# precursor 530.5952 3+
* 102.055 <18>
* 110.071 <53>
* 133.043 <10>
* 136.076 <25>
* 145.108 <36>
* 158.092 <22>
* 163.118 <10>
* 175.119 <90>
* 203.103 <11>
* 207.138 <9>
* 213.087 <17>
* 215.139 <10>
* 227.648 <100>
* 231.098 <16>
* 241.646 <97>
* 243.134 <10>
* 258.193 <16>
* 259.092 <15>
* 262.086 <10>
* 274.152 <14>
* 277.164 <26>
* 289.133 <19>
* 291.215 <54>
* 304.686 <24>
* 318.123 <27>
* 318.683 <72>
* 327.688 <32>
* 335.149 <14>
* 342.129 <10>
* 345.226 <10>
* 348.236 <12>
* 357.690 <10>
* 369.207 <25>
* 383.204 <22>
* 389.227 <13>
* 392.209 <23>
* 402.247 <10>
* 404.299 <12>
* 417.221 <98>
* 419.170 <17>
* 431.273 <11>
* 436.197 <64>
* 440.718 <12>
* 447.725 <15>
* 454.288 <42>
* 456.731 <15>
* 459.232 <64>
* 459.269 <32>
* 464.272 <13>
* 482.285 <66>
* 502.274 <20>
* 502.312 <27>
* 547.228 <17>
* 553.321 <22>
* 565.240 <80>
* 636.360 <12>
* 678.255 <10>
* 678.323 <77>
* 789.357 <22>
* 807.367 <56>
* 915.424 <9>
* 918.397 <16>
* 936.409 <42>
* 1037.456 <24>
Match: [iTRAQ4plex]-ISHATEELETC[Carbamidomethyl]R - 99%
Elemental formula: C62[13C]3H108N19[15N]O24S
Monoisotopic mass: 1588.7637 Da
Precursor mass error: +0.0 ppm
Intensity explained: 67%
Bond coverage: 11 of 11
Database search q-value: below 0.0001
Organism: Mus musculus
Order not fixed by the main ion series: none
Peaks accounted for: 102.06 imm. E | 110.07 imm. H | 133.04 imm. C(cam) | 145.11 cleaved tag | 158.09 y1-NH3 | 175.12 y1 | 203.10 internal TE-CO | 213.09 internal TE-H2O | 215.14 internal EL-CO | 231.10 internal TE | 241.65 b3²⁺ | 243.13 internal EL | 258.19 b1 | 259.09 internal EE | 262.09 internal TC[Carbamidomethyl] | 277.16 b4²⁺ | 318.12 y2-NH3 | 318.68 b5-H2O²⁺ | 327.69 b5²⁺ | 335.15 y2 | 345.23 b2 | 383.20 b6-H2O²⁺ | 392.21 b6²⁺ | 419.17 y3-NH3 | 436.20 y3 | 447.73 b7-H2O²⁺ | 454.29 a3 | 456.73 b7²⁺ | 464.27 b3-H2O | 482.29 b3 | 547.23 y4-H2O | 553.32 b4 | 565.24 y4 | 636.36 b5-H2O | 678.32 y5 | 789.36 y6-H2O | 807.37 y6 | 918.40 y7-H2O | 936.41 y7 | 1037.46 y8

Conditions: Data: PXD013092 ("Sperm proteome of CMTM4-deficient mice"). Organism: Mus musculus. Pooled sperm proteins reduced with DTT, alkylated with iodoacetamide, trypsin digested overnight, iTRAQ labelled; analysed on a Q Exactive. Sample conditions: material: sperm; itraq mix: Cmtm4 knockout and wild type. Cleaved with trypsin. Instrument: Q Exactive.